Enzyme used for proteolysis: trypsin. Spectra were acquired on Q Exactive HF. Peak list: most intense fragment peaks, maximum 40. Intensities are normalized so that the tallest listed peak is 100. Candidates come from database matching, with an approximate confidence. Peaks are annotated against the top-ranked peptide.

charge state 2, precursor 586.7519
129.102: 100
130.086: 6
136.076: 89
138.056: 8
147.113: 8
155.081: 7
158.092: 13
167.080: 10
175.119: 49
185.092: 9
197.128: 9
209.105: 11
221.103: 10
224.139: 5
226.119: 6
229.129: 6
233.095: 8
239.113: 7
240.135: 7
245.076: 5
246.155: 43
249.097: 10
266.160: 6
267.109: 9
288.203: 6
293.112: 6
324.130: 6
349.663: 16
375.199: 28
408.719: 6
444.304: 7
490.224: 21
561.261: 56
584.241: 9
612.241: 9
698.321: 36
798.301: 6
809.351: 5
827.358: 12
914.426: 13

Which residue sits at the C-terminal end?
R = arginine.

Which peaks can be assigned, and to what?
m/z 175.119: y1
m/z 246.155: y2
m/z 375.199: y3
m/z 490.224: y4
m/z 561.261: y5
m/z 698.321: y6
m/z 349.663: y6^2
m/z 827.358: y7
m/z 612.241: b5
m/z 798.301: b7
m/z 158.092: y1-NH3
m/z 229.129: y2-NH3
m/z 809.351: y7-H2O
m/z 155.081: a2
m/z 584.241: a5
m/z 209.105: int(HA)
m/z 239.113: int(EH-CO)
m/z 245.076: int(DE)
m/z 249.097: int(EH-H2O)
m/z 267.109: int(EH)
m/z 293.112: int(YE)
m/z 324.130: int(HAD)
m/z 136.076: Imm-Y

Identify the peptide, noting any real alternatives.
{"(pyro)-QAYEHADEAR": 0.99}